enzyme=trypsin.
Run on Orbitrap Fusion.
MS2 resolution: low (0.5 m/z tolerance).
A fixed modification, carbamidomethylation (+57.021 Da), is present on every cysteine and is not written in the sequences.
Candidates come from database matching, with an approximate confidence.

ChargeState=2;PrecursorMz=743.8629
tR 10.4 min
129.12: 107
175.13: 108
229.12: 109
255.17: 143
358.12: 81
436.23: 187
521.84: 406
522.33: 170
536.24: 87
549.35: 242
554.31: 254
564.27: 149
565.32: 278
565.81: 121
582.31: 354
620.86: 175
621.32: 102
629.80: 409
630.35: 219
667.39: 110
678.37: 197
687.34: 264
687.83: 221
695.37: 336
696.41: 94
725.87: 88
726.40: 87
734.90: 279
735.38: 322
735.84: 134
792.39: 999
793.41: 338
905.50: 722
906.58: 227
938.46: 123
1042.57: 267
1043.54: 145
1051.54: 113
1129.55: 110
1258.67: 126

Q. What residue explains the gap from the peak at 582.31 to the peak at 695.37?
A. A difference of 113.06 is observed; it matches leucine or isoleucine (L/I), residue mass 113.08.

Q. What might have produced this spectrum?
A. IDESHINEISSSR (firm, 99%)

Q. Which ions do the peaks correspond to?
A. y7 (792.39); y8 (905.50); y11++ (629.80); y9++ (521.84); b5 (582.31); y7 isotope (793.41); b6 (695.37); p-H2O++ (734.90); y10++ (565.32); y9 (1042.57); y12++ (687.34); a5 (554.31); y5 (549.35); y8 isotope (906.58); y6 (678.37); y4 (436.23); y11-H2O++ (620.86); b5-H2O (564.27); y9 isotope (1043.54); y11 (1258.67); b8 (938.46); b9 (1051.54); y10 (1129.55); a6 (667.39); b2 (229.12); y1 (175.13); b6 isotope (696.41); b3 (358.12)

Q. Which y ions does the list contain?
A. y1, y4, y5, y6, y7, y8, y9, y10, y11 and y12.

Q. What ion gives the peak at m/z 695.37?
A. It is b6 at m/z 695.37: the first 6 residues (IDESHI), charge 1+.

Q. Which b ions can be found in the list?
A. b2, b3, b5, b6, b8 and b9.

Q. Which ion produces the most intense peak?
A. m/z: 792.39 | Ion: y7 | Description: the last 7 residues (NEISSSR), charge 1+